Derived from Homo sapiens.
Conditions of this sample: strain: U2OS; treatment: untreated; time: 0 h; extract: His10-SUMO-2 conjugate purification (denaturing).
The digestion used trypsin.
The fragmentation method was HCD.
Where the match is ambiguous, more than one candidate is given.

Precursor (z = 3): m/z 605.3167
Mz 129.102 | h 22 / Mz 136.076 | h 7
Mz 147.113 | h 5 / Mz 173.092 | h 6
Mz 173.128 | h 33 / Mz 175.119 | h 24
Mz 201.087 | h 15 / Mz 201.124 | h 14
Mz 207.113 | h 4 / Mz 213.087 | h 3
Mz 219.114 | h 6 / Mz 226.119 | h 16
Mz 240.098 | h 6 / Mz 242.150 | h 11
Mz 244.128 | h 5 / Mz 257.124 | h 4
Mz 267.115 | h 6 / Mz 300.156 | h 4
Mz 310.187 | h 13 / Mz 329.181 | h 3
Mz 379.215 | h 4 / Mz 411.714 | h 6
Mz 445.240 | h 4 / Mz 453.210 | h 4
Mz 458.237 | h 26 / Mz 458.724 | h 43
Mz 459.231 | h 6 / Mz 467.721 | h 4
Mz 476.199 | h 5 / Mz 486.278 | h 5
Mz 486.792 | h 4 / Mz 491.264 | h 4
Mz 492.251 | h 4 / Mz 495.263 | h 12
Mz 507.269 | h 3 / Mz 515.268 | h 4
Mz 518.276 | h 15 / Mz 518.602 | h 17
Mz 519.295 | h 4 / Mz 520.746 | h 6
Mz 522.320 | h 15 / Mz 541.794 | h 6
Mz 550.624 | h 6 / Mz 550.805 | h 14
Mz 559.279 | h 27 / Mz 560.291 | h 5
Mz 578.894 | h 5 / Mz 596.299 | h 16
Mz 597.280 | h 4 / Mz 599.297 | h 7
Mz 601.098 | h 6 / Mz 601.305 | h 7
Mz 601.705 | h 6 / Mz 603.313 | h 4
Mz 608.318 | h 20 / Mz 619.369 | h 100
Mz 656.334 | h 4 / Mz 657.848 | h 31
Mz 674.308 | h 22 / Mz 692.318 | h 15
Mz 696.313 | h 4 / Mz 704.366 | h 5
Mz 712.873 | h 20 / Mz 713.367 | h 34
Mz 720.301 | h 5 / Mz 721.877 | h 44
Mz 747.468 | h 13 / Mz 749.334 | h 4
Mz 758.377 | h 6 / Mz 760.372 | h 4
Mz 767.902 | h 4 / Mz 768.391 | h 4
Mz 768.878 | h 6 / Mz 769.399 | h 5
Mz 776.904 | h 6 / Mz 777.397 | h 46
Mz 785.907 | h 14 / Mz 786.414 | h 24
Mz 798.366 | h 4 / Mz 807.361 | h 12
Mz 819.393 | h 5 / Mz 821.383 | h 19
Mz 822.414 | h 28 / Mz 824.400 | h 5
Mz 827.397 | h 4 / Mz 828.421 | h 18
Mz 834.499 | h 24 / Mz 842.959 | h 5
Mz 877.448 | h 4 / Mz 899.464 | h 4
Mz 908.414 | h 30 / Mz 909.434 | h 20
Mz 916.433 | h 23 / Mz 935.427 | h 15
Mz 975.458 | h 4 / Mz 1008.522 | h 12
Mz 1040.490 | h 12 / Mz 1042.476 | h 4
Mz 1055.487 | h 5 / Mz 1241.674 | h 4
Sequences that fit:
#1 (+43.01)-SLQQVDEHSKPPHLR [very strong, 99%]
Share of listed intensity explained: 39%
From protein: Pre-mRNA cleavage complex 2 protein Pcf11 (PCF11, O94913)
Observed mass: 1812.928 Da
Residues whose order the peaks leave open: S1-L2, P12-L14
Peak annotations: 175.12 is y1; 522.32 is y4; 619.37 is y5; 310.19 is y5++; 747.47 is y6; 834.50 is y7; 486.28 is y8++; 550.81 is y9++; 608.32 is y10++; 657.85 is y11++; 721.88 is y12++; 785.91 is y13++; 244.13 is b2; 541.79 is y9-H2O++; 712.87 is y12-H2O++; 713.37 is y12-NH3++; 776.90 is y13-H2O++; 777.40 is y13-NH3++; 226.12 is b2-H2O; 786.41 is y13++ 13C